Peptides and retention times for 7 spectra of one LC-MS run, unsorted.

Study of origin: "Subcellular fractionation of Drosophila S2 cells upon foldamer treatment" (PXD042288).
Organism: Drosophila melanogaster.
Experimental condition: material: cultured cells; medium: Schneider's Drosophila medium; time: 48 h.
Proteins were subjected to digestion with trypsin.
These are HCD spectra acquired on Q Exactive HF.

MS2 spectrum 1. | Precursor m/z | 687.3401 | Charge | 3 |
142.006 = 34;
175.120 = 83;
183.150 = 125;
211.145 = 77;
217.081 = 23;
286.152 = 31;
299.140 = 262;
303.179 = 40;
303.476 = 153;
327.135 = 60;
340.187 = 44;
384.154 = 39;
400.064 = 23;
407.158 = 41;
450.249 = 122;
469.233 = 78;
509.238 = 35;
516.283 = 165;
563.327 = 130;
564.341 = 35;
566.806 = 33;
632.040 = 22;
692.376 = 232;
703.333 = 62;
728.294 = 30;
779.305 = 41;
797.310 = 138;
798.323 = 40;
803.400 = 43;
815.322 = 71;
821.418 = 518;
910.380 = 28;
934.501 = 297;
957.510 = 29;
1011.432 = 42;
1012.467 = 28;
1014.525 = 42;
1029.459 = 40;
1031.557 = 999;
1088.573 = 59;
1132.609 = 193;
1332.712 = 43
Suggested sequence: YYGGESASITPLEELFQR (99%)
Peak labels:
- y1, 175.120
- int(PL-CO), 183.150
- int(PL), 211.145
- int(ES), 217.081
- y2-NH3, 286.152
- a2, 299.140
- y2, 303.179
- b2, 327.135
- int(PLE), 340.187
- b3, 384.154
- int(YGGE), 407.158
- y3, 450.249
- int(PLEE), 469.233
- y8^2, 516.283
- y4, 563.327
- y9^2, 566.806
- y5, 692.376
- b7, 728.294
- b8-H2O, 797.310
- y6-H2O, 803.400
- b8, 815.322
- y6, 821.418
- y7, 934.501
- b10-H2O, 1011.432
- y8-NH3, 1014.525
- b10, 1029.459
- y8, 1031.557
- y9, 1132.609
- y11, 1332.712
Eluted at 63.1 min

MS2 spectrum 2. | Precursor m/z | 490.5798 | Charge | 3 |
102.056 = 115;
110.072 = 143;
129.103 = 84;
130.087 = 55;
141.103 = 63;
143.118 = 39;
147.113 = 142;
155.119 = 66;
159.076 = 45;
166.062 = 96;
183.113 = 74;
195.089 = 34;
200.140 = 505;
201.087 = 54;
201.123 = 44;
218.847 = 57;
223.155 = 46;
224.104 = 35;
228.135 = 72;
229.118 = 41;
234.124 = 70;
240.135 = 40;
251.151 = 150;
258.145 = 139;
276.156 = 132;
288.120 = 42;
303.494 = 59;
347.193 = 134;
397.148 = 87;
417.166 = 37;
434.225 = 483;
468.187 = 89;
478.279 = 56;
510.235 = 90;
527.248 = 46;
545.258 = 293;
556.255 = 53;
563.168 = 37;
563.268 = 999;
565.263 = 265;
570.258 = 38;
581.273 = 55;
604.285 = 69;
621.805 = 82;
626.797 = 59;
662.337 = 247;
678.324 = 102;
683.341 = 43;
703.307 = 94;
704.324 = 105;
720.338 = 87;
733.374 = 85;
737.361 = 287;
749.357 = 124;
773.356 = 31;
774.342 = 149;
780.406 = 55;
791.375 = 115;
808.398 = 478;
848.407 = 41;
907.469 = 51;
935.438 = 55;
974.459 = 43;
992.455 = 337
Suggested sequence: NIIHGSDAVESAEK (99%)
Peak labels:
- Imm-E, 102.056
- Imm-H, 110.072
- y1-H2O, 129.103
- y1-NH3, 130.087
- y1, 147.113
- int(SA), 159.076
- int(HG), 195.089
- a2, 200.140
- int(AE), 201.087
- int(VE-CO), 201.123
- int(IH-CO), 223.155
- b2, 228.135
- int(VE), 229.118
- int(IH), 251.151
- y2-H2O, 258.145
- y2, 276.156
- int(ESA), 288.120
- y3, 347.193
- int(HGSD), 397.148
- int(ESAE), 417.166
- y4, 434.225
- b4, 478.279
- y5-H2O, 545.258
- y11-H2O^2, 556.255
- y5, 563.268
- y11^2, 565.263
- y12^2, 621.805
- y6, 662.337
- b7-NH3, 720.338
- y7, 733.374
- b7, 737.361
- a8, 780.406
- b8-NH3, 791.375
- b8, 808.398
- y8, 848.407
- b9, 907.469
- y9, 935.438
- y10, 992.455
Eluted at 30.5 min

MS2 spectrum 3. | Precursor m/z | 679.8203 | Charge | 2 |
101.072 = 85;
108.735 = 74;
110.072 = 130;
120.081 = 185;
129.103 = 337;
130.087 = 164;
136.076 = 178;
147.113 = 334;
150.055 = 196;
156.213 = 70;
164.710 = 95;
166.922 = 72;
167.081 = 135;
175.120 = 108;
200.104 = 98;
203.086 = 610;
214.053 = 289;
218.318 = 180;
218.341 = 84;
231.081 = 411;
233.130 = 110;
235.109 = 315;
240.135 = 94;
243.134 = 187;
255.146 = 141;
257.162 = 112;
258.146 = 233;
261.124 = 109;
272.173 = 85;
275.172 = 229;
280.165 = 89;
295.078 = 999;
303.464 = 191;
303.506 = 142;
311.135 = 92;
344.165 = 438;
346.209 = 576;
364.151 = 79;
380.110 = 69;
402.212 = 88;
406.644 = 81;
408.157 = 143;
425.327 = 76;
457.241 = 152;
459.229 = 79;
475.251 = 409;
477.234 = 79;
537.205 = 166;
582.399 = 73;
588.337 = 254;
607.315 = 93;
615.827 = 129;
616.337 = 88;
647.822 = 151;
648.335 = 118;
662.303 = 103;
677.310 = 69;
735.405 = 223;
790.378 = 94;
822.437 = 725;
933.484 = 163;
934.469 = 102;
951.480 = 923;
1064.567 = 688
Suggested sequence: M(+15.99)M(+15.99)LESFIEAQK (99%)
Peak labels:
- Imm-Q, 101.072
- Imm-F, 120.081
- y1-H2O, 129.103
- y1-NH3, 130.087
- y1, 147.113
- int(AQ), 200.104
- b2-CH4SO, 231.081
- int(SF), 235.109
- int(LE), 243.134
- y2-H2O, 257.162
- y2-NH3, 258.146
- y2, 275.172
- b2, 295.078
- b3-CH4SO, 344.165
- y3, 346.209
- int(ESF), 364.151
- y4-H2O, 457.241
- y4, 475.251
- int(LESF), 477.234
- b4, 537.205
- y5, 588.337
- precursor-CH4SO^2, 647.822
- y6, 735.405
- y7, 822.437
- y8, 951.480
- y9, 1064.567
Eluted at 44.7 min

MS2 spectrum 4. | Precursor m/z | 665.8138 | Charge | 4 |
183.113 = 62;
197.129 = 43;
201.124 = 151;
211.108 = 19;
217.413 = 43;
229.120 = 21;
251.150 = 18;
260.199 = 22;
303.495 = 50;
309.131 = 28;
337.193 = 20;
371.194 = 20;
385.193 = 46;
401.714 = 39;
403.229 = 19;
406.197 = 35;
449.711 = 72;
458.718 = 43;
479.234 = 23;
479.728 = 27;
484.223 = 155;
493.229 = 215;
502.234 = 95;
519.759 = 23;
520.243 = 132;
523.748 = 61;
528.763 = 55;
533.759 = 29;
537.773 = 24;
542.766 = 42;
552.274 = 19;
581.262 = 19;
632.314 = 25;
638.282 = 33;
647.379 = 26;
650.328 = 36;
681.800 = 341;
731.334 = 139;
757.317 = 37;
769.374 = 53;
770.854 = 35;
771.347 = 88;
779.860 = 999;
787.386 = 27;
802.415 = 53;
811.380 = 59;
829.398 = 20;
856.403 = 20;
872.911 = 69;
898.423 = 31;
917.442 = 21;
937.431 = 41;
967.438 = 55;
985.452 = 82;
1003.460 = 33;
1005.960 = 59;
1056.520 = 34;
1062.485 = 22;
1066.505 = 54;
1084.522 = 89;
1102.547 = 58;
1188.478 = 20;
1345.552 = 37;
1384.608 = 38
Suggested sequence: EVGNHLHESVPVSNDEDENRVER (99%)
Peak labels:
- int(VP), 197.129
- a2, 201.124
- b2-H2O, 211.108
- b2, 229.120
- int(HL), 251.150
- int(GNH), 309.131
- y5^2, 337.193
- b7-H2O^2, 385.193
- y6^2, 401.714
- y3, 403.229
- b8-H2O^2, 449.711
- b8^2, 458.718
- b9-H2O^2, 493.229
- b9^2, 502.234
- y13^3, 520.243
- y8^2, 523.748
- b10-H2O^2, 542.766
- y9^2, 581.262
- b6-H2O, 632.314
- y10^2, 638.282
- b6, 650.328
- y11^2, 681.800
- y12^2, 731.334
- b7-H2O, 769.374
- y13-H2O^2, 770.854
- y13-NH3^2, 771.347
- y13^2, 779.860
- b7, 787.386
- y6, 802.415
- y21^3, 811.380
- y14^2, 829.398
- y15^2, 872.911
- b8-H2O, 898.423
- y7, 917.442
- y16^2, 937.431
- b9-H2O, 985.452
- b9, 1003.460
- y17^2, 1005.960
- b10-H2O, 1084.522
- y11-NH3, 1345.552
Eluted at 31.2 min

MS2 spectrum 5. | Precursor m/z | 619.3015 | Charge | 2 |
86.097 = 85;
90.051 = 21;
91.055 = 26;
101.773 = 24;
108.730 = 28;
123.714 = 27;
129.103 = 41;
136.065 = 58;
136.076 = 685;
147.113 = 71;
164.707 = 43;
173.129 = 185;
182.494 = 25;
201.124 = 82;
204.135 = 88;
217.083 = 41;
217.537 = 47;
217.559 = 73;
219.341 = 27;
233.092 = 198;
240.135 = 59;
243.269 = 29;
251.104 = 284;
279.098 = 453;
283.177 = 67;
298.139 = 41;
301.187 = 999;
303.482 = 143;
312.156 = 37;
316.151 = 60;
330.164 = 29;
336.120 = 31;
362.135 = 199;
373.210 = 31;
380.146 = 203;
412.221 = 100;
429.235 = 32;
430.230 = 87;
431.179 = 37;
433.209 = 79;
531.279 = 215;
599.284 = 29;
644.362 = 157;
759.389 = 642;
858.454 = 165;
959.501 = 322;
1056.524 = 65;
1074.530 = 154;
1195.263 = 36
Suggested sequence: YDTVDITEPGK (99%)
Peak labels:
- Imm-L/I, 86.097
- y1-H2O, 129.103
- Imm-Y, 136.076
- y1, 147.113
- int(TV-CO), 173.129
- int(TV), 201.124
- y2, 204.135
- int(DT), 217.083
- a2, 251.104
- b2, 279.098
- y3-H2O, 283.177
- int(DTV-H2O), 298.139
- y3, 301.187
- int(DIT-H2O), 312.156
- int(DTV), 316.151
- int(DIT), 330.164
- b3-H2O, 362.135
- b3, 380.146
- y4-H2O, 412.221
- int(TVDI), 429.235
- y4, 430.230
- int(DTVD), 431.179
- y5, 531.279
- y6, 644.362
- y7, 759.389
- y8, 858.454
- y9, 959.501
- y10-H2O, 1056.524
- y10, 1074.530
Eluted at 38.2 min

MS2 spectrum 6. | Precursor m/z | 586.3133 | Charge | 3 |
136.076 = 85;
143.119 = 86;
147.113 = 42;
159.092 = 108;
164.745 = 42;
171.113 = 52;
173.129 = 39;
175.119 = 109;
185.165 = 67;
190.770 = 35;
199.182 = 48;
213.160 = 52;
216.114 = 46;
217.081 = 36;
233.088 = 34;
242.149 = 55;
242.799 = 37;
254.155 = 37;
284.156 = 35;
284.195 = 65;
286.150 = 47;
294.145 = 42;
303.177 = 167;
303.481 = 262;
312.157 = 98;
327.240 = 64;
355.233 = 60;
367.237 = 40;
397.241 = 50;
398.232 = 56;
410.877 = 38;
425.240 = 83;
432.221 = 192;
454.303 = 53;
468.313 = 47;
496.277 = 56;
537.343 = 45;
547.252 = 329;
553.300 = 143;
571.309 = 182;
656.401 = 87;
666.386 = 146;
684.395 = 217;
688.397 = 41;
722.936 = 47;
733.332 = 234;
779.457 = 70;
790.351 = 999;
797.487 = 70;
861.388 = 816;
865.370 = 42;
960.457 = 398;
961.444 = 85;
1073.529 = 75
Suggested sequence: ESLLAGIIVAGWDEQR (99%)
Peak labels:
- int(GI-CO), 143.119
- Imm-W, 159.092
- int(GI), 171.113
- y1, 175.119
- int(IV-CO), 185.165
- int(IV), 213.160
- b2, 217.081
- int(LAG), 242.149
- int(GII), 284.195
- y2-NH3, 286.150
- y2, 303.177
- b3-H2O, 312.157
- int(LLAG), 355.233
- b4-H2O, 425.240
- y3, 432.221
- b5-H2O, 496.277
- y4, 547.252
- b6-H2O, 553.300
- b6, 571.309
- a7, 656.401
- b7-H2O, 666.386
- b7, 684.395
- y5, 733.332
- b8-H2O, 779.457
- y6, 790.351
- b8, 797.487
- y7, 861.388
- y8, 960.457
- y9, 1073.529
Eluted at 64.2 min

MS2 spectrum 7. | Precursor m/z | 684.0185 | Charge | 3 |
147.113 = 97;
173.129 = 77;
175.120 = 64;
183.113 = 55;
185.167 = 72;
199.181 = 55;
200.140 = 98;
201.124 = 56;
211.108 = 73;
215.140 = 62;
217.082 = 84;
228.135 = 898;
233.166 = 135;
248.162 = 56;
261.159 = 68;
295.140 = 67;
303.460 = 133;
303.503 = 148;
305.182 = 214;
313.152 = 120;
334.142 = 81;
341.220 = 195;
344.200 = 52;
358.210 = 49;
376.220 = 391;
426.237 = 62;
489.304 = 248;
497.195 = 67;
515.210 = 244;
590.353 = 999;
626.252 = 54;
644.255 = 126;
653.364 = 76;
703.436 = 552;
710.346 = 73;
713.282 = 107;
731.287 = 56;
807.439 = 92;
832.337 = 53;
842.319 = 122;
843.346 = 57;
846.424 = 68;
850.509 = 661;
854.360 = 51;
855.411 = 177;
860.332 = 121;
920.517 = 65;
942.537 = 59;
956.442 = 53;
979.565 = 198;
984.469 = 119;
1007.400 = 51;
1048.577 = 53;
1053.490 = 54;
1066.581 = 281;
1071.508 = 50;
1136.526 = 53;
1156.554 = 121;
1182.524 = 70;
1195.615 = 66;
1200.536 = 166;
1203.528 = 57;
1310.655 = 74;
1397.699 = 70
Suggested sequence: INIPSQSDESEFITIAGTK (99%)
Peak labels:
- y1, 147.113
- a2, 200.140
- b2-NH3, 211.108
- int(IT), 215.140
- int(ES), 217.082
- b2, 228.135
- int(FI-CO), 233.166
- y2, 248.162
- int(FI), 261.159
- int(PSQ-H2O), 295.140
- y3, 305.182
- int(PSQ), 313.152
- b3, 341.220
- y4-H2O, 358.210
- y4, 376.220
- int(IPSQ), 426.237
- y5, 489.304
- int(PSQSD), 515.210
- y6, 590.353
- int(PSQSDE), 644.255
- b6, 653.364
- y7, 703.436
- y16-H2O^2, 846.424
- y8, 850.509
- b8, 855.411
- y9, 979.565
- b9, 984.469
- y10-H2O, 1048.577
- b10-H2O, 1053.490
- y10, 1066.581
- b10, 1071.508
- b11-H2O, 1182.524
- y11, 1195.615
- b11, 1200.536
- y12, 1310.655
- y13, 1397.699
Eluted at 55.4 min